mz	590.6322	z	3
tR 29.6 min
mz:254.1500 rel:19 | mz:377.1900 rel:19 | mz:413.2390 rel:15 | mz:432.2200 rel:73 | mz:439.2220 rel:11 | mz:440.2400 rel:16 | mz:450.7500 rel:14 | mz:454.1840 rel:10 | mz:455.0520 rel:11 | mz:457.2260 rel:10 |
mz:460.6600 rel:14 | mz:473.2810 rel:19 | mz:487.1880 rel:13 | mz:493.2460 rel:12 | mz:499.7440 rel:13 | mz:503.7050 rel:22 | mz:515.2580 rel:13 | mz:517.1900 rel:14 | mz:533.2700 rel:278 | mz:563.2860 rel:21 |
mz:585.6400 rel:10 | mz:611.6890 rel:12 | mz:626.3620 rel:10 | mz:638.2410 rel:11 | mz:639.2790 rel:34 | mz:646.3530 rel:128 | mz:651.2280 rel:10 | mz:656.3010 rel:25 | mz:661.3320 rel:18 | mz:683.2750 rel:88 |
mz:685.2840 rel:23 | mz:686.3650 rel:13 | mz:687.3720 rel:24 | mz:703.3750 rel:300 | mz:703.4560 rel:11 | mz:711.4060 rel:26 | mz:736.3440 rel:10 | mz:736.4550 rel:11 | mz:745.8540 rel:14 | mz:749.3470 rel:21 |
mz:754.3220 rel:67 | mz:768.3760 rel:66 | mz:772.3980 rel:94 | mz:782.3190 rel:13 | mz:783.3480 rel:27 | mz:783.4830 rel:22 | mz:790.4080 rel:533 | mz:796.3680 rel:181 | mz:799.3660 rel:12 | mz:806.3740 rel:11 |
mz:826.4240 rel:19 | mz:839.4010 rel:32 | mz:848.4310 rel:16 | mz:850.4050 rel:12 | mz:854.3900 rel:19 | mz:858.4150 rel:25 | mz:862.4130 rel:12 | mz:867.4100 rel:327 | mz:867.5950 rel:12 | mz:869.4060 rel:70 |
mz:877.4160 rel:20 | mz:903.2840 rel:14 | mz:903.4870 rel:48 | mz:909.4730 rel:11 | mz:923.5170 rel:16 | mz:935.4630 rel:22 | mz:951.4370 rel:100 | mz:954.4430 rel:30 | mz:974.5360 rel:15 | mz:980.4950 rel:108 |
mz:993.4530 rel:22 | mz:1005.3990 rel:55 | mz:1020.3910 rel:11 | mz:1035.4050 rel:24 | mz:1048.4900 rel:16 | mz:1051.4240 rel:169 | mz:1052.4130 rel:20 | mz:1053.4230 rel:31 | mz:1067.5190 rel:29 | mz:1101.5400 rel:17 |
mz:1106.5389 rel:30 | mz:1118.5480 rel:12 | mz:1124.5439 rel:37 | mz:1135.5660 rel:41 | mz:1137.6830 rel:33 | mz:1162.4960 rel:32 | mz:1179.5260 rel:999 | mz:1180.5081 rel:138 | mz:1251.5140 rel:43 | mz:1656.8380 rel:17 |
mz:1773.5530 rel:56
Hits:
1. IDEHMGIAISGLTADAR (0.99)
Mods: none
Formula: C74H124N22O26S
Theoretical neutral mass: 1768.8778 Da
Explained intensity: 45%
Bond coverage: 8 of 16
From protein: Proteasome subunit alpha type (AM587_10016055, W2NNZ5)
Position in protein: 66-82
Stretches of unproven order: I1-G6, A14-R17
Ions assigned: 432.2200: y4+ | 515.2580: y5-H2O+ | 533.2700: y5+ | 646.3530: y6+ | 683.2750: b6+ | 703.3750: y7+ | 768.3760: a7+ | 772.3980: y8-H2O+ | 790.4080: y8+ | 796.3680: b7+ | 867.4100: b8+ | 903.4870: y9+ | 974.5360: y10+ | 980.4950: b9+ | 1067.5190: b10+ | 1106.5389: b11-H2O+ | 1124.5439: b11+

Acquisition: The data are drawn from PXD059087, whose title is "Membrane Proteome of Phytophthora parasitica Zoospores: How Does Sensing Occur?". The sample comes from Phytophthora nicotianae. Sample conditions: material: zoospore flagella membrane fraction; time: zoospore stage; medium: V8 liquid medium, then 2% water agar for 7 days, zoospores released in water; extract: membrane-enriched (Mem-PER), SDS-PAGE gel band in-gel tryptic digest. Cleaved with trypsin. Acquisition was done on timsTOF Pro.